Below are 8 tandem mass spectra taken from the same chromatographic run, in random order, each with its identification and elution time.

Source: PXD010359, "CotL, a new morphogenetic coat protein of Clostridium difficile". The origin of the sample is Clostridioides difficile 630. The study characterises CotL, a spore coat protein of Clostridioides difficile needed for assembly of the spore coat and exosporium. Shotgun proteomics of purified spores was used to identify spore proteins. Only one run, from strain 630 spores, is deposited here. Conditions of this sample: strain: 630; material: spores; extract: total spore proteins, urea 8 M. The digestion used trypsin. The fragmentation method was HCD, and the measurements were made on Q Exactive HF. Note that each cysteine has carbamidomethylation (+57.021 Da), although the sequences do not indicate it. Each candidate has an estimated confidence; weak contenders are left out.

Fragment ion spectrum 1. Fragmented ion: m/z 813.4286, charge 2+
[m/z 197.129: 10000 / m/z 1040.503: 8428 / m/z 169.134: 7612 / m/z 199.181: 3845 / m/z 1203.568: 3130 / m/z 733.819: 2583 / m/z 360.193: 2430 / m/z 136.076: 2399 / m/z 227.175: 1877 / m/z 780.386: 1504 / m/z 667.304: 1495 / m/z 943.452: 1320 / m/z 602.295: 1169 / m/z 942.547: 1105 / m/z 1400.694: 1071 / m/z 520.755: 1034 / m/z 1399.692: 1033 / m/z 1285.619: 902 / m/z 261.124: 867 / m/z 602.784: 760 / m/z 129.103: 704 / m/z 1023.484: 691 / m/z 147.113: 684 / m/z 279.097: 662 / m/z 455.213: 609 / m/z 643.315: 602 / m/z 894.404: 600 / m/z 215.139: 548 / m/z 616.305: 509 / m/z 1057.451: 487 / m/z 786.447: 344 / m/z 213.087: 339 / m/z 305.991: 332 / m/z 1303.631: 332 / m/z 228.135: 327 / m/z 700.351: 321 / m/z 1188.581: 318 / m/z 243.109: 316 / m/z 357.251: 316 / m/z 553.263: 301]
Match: IIPVYPYINQYDK
ID confidence: 99%
Other candidates: none
Labelled peaks:
[m/z 197.129: 10000 [internal PV] / m/z 1040.503: 8428 [y8] / m/z 169.134: 7612 [internal PV-CO] / m/z 199.181: 3845 [a2] / m/z 1203.568: 3130 [y9] / m/z 733.819: 2583 [?] / m/z 360.193: 2430 [internal PVY] / m/z 136.076: 2399 [imm. Y] / m/z 227.175: 1877 [b2] / m/z 780.386: 1504 [y6] / m/z 667.304: 1495 [y5] / m/z 943.452: 1320 [y7] / m/z 602.295: 1169 [y9 2+] / m/z 942.547: 1105 [?] / m/z 1400.694: 1071 [y11 isotope] / m/z 520.755: 1034 [y8 2+] / m/z 1399.692: 1033 [y11] / m/z 1285.619: 902 [y10-NH3] / m/z 261.124: 867 [internal YP] / m/z 602.784: 760 [?] / m/z 129.103: 704 [y1-H2O] / m/z 1023.484: 691 [y8-NH3] / m/z 147.113: 684 [y1] / m/z 279.097: 662 [internal YD] / m/z 455.213: 609 [?] / m/z 643.315: 602 [y10-NH3 2+] / m/z 894.404: 600 [?] / m/z 215.139: 548 [?] / m/z 616.305: 509 [internal PYINQ] / m/z 1057.451: 487 [?] / m/z 786.447: 344 [?] / m/z 213.087: 339 [?] / m/z 305.991: 332 [?] / m/z 1303.631: 332 [?] / m/z 228.135: 327 [internal IN] / m/z 700.351: 321 [y11 2+] / m/z 1188.581: 318 [?] / m/z 243.109: 316 [internal NQ] / m/z 357.251: 316 [?] / m/z 553.263: 301 [y4]]
RT (min): 78.1

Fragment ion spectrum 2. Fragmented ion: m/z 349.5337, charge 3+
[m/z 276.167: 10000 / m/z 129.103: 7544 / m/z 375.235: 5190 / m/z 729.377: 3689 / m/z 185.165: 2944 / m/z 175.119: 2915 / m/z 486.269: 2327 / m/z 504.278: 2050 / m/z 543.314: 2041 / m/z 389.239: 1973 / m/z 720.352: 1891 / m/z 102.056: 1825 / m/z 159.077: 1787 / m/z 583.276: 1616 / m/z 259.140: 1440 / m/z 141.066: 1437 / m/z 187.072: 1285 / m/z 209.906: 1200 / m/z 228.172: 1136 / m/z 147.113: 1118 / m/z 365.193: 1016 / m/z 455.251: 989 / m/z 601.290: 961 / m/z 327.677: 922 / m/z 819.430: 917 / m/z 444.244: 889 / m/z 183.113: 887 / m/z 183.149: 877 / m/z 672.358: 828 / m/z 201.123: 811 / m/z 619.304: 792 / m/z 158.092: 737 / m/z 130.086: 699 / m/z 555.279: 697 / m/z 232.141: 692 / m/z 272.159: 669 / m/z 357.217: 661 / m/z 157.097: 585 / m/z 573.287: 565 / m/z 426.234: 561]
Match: VKVTDEVTR
ID confidence: 99%
Other candidates: none
Labelled peaks:
[m/z 276.167: 10000 [y2] / m/z 129.103: 7544 [?] / m/z 375.235: 5190 [y3] / m/z 729.377: 3689 [?] / m/z 185.165: 2944 [?] / m/z 175.119: 2915 [y1] / m/z 486.269: 2327 [y4-H2O] / m/z 504.278: 2050 [y4] / m/z 543.314: 2041 [b5] / m/z 389.239: 1973 [?] / m/z 720.352: 1891 [y6] / m/z 102.056: 1825 [imm. E] / m/z 159.077: 1787 [?] / m/z 583.276: 1616 [?] / m/z 259.140: 1440 [y2-NH3] / m/z 141.066: 1437 [?] / m/z 187.072: 1285 [?] / m/z 209.906: 1200 [?] / m/z 228.172: 1136 [b2] / m/z 147.113: 1118 [?] / m/z 365.193: 1016 [?] / m/z 455.251: 989 [?] / m/z 601.290: 961 [y5-H2O] / m/z 327.677: 922 [b6-H2O 2+] / m/z 819.430: 917 [?] / m/z 444.244: 889 [internal KVTD] / m/z 183.113: 887 [internal VT-H2O] / m/z 183.149: 877 [?] / m/z 672.358: 828 [b6] / m/z 201.123: 811 [internal VT] / m/z 619.304: 792 [y5] / m/z 158.092: 737 [y1-NH3] / m/z 130.086: 699 [?] / m/z 555.279: 697 [?] / m/z 232.141: 692 [?] / m/z 272.159: 669 [b5 2+] / m/z 357.217: 661 [?] / m/z 157.097: 585 [?] / m/z 573.287: 565 [?] / m/z 426.234: 561 [?]]
RT (min): 21.4

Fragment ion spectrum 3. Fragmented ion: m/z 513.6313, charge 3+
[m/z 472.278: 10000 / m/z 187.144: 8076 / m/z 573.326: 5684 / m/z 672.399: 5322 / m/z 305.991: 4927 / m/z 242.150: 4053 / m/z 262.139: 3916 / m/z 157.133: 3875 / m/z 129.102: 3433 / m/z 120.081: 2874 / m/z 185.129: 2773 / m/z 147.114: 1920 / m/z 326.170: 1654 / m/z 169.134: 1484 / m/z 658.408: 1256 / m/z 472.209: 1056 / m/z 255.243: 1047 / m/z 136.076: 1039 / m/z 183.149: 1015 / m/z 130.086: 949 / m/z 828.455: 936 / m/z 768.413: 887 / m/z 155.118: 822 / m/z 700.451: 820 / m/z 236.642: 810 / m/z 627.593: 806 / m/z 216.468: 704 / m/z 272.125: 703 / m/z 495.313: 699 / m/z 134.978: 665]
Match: AIIQVADGVVTPIDK
ID confidence: 99%
Other candidates: none
Labelled peaks:
[m/z 472.278: 10000 [y4] / m/z 187.144: 8076 [?] / m/z 573.326: 5684 [y5] / m/z 672.399: 5322 [y6] / m/z 305.991: 4927 [?] / m/z 242.150: 4053 [internal IQ] / m/z 262.139: 3916 [y2] / m/z 157.133: 3875 [a2] / m/z 129.102: 3433 [y1-H2O] / m/z 120.081: 2874 [?] / m/z 185.129: 2773 [b2] / m/z 147.114: 1920 [y1] / m/z 326.170: 1654 [internal PID] / m/z 169.134: 1484 [?] / m/z 658.408: 1256 [?] / m/z 472.209: 1056 [?] / m/z 255.243: 1047 [?] / m/z 136.076: 1039 [?] / m/z 183.149: 1015 [?] / m/z 130.086: 949 [y1-NH3] / m/z 828.455: 936 [?] / m/z 768.413: 887 [?] / m/z 155.118: 822 [?] / m/z 700.451: 820 [?] / m/z 236.642: 810 [y4 2+] / m/z 627.593: 806 [?] / m/z 216.468: 704 [?] / m/z 272.125: 703 [internal DGV] / m/z 495.313: 699 [?] / m/z 134.978: 665 [?]]
RT (min): 75.2

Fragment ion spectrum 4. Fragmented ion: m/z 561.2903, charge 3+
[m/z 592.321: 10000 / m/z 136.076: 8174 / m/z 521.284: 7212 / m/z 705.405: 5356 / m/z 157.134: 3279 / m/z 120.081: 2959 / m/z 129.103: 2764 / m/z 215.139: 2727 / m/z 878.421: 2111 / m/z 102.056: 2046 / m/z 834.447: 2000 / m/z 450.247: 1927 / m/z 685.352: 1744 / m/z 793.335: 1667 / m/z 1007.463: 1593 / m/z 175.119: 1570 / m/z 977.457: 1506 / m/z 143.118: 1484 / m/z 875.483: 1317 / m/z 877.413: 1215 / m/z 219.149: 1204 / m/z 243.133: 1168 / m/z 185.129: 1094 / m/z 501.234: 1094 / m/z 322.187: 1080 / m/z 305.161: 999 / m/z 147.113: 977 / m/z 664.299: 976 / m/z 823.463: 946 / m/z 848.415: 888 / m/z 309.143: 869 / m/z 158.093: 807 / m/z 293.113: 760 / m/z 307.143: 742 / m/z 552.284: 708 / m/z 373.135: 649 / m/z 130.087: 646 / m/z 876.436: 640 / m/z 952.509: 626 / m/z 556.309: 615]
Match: AIKNEEYELAAQFR
ID confidence: 99%
Other candidates: none
Labelled peaks:
[m/z 592.321: 10000 [y5] / m/z 136.076: 8174 [imm. Y] / m/z 521.284: 7212 [y4] / m/z 705.405: 5356 [y6] / m/z 157.134: 3279 [a2] / m/z 120.081: 2959 [imm. F] / m/z 129.103: 2764 [?] / m/z 215.139: 2727 [internal EL-CO] / m/z 878.421: 2111 [?] / m/z 102.056: 2046 [imm. E] / m/z 834.447: 2000 [y7] / m/z 450.247: 1927 [y3] / m/z 685.352: 1744 [b6] / m/z 793.335: 1667 [?] / m/z 1007.463: 1593 [?] / m/z 175.119: 1570 [y1] / m/z 977.457: 1506 [b8] / m/z 143.118: 1484 [?] / m/z 875.483: 1317 [?] / m/z 877.413: 1215 [?] / m/z 219.149: 1204 [?] / m/z 243.133: 1168 [internal EL] / m/z 185.129: 1094 [b2] / m/z 501.234: 1094 [internal KNEE] / m/z 322.187: 1080 [y2] / m/z 305.161: 999 [y2-NH3] / m/z 147.113: 977 [?] / m/z 664.299: 976 [?] / m/z 823.463: 946 [?] / m/z 848.415: 888 [b7] / m/z 309.143: 869 [?] / m/z 158.093: 807 [y1-NH3] / m/z 293.113: 760 [internal EY] / m/z 307.143: 742 [?] / m/z 552.284: 708 [?] / m/z 373.135: 649 [internal NEE] / m/z 130.087: 646 [?] / m/z 876.436: 640 [?] / m/z 952.509: 626 [?] / m/z 556.309: 615 [b5]]
RT (min): 54.3

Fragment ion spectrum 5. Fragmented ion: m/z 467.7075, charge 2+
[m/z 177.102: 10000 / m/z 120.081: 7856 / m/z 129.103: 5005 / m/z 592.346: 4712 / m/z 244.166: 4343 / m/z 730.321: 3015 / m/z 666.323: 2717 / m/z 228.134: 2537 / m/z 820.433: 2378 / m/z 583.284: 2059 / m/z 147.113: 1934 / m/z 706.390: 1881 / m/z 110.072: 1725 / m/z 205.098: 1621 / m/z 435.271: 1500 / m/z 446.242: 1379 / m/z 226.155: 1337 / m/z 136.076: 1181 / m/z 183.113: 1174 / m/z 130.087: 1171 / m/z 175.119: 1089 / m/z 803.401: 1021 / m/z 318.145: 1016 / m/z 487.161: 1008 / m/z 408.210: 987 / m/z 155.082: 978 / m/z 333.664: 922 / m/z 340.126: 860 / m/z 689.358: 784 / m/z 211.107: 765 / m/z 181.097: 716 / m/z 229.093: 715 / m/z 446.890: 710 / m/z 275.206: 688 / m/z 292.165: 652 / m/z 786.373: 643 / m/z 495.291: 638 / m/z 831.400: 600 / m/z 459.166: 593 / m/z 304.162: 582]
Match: GFM(ox)DSHPK
ID confidence: 99%
Other candidates: none
Labelled peaks:
[m/z 177.102: 10000 [a2] / m/z 120.081: 7856 [imm. F] / m/z 129.103: 5005 [y1-H2O] / m/z 592.346: 4712 [?] / m/z 244.166: 4343 [y2] / m/z 730.321: 3015 [y6] / m/z 666.323: 2717 [y6-CH4SO] / m/z 228.134: 2537 [?] / m/z 820.433: 2378 [?] / m/z 583.284: 2059 [y5] / m/z 147.113: 1934 [y1] / m/z 706.390: 1881 [?] / m/z 110.072: 1725 [imm. H] / m/z 205.098: 1621 [b2] / m/z 435.271: 1500 [?] / m/z 446.242: 1379 [?] / m/z 226.155: 1337 [y2-H2O] / m/z 136.076: 1181 [?] / m/z 183.113: 1174 [?] / m/z 130.087: 1171 [y1-NH3] / m/z 175.119: 1089 [?] / m/z 803.401: 1021 [?] / m/z 318.145: 1016 [?] / m/z 487.161: 1008 [internal M(ox)DSH] / m/z 408.210: 987 [?] / m/z 155.082: 978 [?] / m/z 333.664: 922 [?] / m/z 340.126: 860 [internal DSH] / m/z 689.358: 784 [?] / m/z 211.107: 765 [?] / m/z 181.097: 716 [?] / m/z 229.093: 715 [?] / m/z 446.890: 710 [?] / m/z 275.206: 688 [?] / m/z 292.165: 652 [?] / m/z 786.373: 643 [?] / m/z 495.291: 638 [?] / m/z 831.400: 600 [?] / m/z 459.166: 593 [?] / m/z 304.162: 582 [?]]
Another precursor seems to contribute: INNPGYKK/2 at m/z 467.26, with 228.134 = b2, 275.206 = y2, 495.291 = y4, 592.346 = y5, 706.390 = y6, 820.433 = y7
RT (min): 14.8

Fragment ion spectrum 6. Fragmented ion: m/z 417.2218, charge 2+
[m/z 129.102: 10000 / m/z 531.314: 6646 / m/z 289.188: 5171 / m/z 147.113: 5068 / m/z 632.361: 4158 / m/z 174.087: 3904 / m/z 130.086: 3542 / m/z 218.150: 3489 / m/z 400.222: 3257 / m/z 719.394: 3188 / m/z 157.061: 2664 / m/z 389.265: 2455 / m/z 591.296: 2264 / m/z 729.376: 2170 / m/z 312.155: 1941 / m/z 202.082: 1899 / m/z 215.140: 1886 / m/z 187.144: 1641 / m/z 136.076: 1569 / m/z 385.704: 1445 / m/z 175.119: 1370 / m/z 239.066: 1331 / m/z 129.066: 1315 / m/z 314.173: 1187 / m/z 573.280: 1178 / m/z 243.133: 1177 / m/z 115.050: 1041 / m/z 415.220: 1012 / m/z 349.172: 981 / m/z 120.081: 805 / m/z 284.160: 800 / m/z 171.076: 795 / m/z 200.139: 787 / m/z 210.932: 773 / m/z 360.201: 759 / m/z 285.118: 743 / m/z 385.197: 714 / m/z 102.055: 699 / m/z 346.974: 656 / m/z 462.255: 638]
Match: NSTIEAAK
ID confidence: 99%
Other candidates: none
Labelled peaks:
[m/z 129.102: 10000 [y1-H2O] / m/z 531.314: 6646 [y5] / m/z 289.188: 5171 [y3] / m/z 147.113: 5068 [y1] / m/z 632.361: 4158 [y6] / m/z 174.087: 3904 [a2] / m/z 130.086: 3542 [y1-NH3] / m/z 218.150: 3489 [y2] / m/z 400.222: 3257 [y4-H2O] / m/z 719.394: 3188 [y7] / m/z 157.061: 2664 [?] / m/z 389.265: 2455 [?] / m/z 591.296: 2264 [?] / m/z 729.376: 2170 [?] / m/z 312.155: 1941 [?] / m/z 202.082: 1899 [b2] / m/z 215.140: 1886 [internal TI] / m/z 187.144: 1641 [internal TI-CO] / m/z 136.076: 1569 [?] / m/z 385.704: 1445 [?] / m/z 175.119: 1370 [?] / m/z 239.066: 1331 [?] / m/z 129.066: 1315 [?] / m/z 314.173: 1187 [internal IEA] / m/z 573.280: 1178 [?] / m/z 243.133: 1177 [internal IE] / m/z 115.050: 1041 [?] / m/z 415.220: 1012 [internal TIEA] / m/z 349.172: 981 [?] / m/z 120.081: 805 [?] / m/z 284.160: 800 [?] / m/z 171.076: 795 [?] / m/z 200.139: 787 [y2-H2O] / m/z 210.932: 773 [?] / m/z 360.201: 759 [y7 2+] / m/z 285.118: 743 [b3-H2O] / m/z 385.197: 714 [?] / m/z 102.055: 699 [imm. E] / m/z 346.974: 656 [?] / m/z 462.255: 638 [?]]
RT (min): 15.6

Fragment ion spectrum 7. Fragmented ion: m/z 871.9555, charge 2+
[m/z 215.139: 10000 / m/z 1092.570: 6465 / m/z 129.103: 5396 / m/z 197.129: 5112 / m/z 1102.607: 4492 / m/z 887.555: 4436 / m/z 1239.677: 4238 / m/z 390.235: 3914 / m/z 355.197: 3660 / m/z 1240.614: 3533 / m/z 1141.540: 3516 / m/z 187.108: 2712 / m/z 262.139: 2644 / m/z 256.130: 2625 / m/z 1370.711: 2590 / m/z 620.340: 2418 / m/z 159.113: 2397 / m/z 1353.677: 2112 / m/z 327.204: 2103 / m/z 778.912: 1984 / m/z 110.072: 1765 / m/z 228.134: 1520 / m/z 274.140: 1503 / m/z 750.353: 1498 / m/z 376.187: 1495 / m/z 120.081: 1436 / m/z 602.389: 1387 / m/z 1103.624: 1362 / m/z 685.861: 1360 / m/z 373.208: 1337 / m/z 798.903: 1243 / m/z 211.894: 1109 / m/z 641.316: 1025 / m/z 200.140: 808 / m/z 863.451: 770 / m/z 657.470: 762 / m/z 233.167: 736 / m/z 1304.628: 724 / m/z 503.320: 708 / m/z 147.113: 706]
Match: SVSVMHGNLTDVIKDK
ID confidence: 99%
Other candidates: none
Labelled peaks:
[m/z 215.139: 10000 [internal LT] / m/z 1092.570: 6465 [?] / m/z 129.103: 5396 [y1-H2O] / m/z 197.129: 5112 [internal LT-H2O] / m/z 1102.607: 4492 [y10] / m/z 887.555: 4436 [?] / m/z 1239.677: 4238 [y11] / m/z 390.235: 3914 [y3] / m/z 355.197: 3660 [b4-H2O] / m/z 1240.614: 3533 [b12] / m/z 1141.540: 3516 [b11] / m/z 187.108: 2712 [b2] / m/z 262.139: 2644 [y2] / m/z 256.130: 2625 [b3-H2O] / m/z 1370.711: 2590 [y12] / m/z 620.340: 2418 [y11 2+] / m/z 159.113: 2397 [a2] / m/z 1353.677: 2112 [b13] / m/z 327.204: 2103 [?] / m/z 778.912: 1984 [y14 2+] / m/z 110.072: 1765 [imm. H] / m/z 228.134: 1520 [internal NL] / m/z 274.140: 1503 [b3] / m/z 750.353: 1498 [?] / m/z 376.187: 1495 [?] / m/z 120.081: 1436 [?] / m/z 602.389: 1387 [y5] / m/z 1103.624: 1362 [?] / m/z 685.861: 1360 [y12 2+] / m/z 373.208: 1337 [b4] / m/z 798.903: 1243 [b15 2+] / m/z 211.894: 1109 [?] / m/z 641.316: 1025 [b6] / m/z 200.140: 808 [internal NL-CO] / m/z 863.451: 770 [precursor-NH3 2+] / m/z 657.470: 762 [?] / m/z 233.167: 736 [?] / m/z 1304.628: 724 [?] / m/z 503.320: 708 [y4] / m/z 147.113: 706 [y1]]
RT (min): 51.6

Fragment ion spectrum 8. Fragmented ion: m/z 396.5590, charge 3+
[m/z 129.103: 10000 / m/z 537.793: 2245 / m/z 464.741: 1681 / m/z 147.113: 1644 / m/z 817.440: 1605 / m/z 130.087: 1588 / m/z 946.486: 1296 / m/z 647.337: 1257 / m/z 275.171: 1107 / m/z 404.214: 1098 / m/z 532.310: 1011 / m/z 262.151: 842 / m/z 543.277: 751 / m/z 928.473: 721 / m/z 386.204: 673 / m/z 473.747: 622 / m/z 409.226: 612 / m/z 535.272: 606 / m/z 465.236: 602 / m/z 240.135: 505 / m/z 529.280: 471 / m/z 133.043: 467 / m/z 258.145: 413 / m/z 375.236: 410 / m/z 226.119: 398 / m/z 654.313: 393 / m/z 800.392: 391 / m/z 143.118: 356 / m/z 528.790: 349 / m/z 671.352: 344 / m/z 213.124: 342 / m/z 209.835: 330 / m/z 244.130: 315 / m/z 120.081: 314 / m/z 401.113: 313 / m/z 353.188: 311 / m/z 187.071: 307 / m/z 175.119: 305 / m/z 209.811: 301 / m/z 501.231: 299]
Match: IKEGLDKEGAK
ID confidence: 99%
Other candidates: none
Labelled peaks:
[m/z 129.103: 10000 [y1-H2O] / m/z 537.793: 2245 [y10 2+] / m/z 464.741: 1681 [y9-H2O 2+] / m/z 147.113: 1644 [y1] / m/z 817.440: 1605 [y8] / m/z 130.087: 1588 [y1-NH3] / m/z 946.486: 1296 [y9] / m/z 647.337: 1257 [y6] / m/z 275.171: 1107 [y3] / m/z 404.214: 1098 [y4] / m/z 532.310: 1011 [y5] / m/z 262.151: 842 [?] / m/z 543.277: 751 [?] / m/z 928.473: 721 [y9-H2O] / m/z 386.204: 673 [y4-H2O] / m/z 473.747: 622 [y9 2+] / m/z 409.226: 612 [y8 2+] / m/z 535.272: 606 [?] / m/z 465.236: 602 [y9-NH3 2+] / m/z 240.135: 505 [?] / m/z 529.280: 471 [y10-NH3 2+] / m/z 133.043: 467 [?] / m/z 258.145: 413 [y3-NH3] / m/z 375.236: 410 [?] / m/z 226.119: 398 [?] / m/z 654.313: 393 [?] / m/z 800.392: 391 [?] / m/z 143.118: 356 [?] / m/z 528.790: 349 [y10-H2O 2+] / m/z 671.352: 344 [?] / m/z 213.124: 342 [?] / m/z 209.835: 330 [?] / m/z 244.130: 315 [internal DK] / m/z 120.081: 314 [?] / m/z 401.113: 313 [?] / m/z 353.188: 311 [?] / m/z 187.071: 307 [internal EG] / m/z 175.119: 305 [?] / m/z 209.811: 301 [?] / m/z 501.231: 299 [?]]
RT (min): 15.0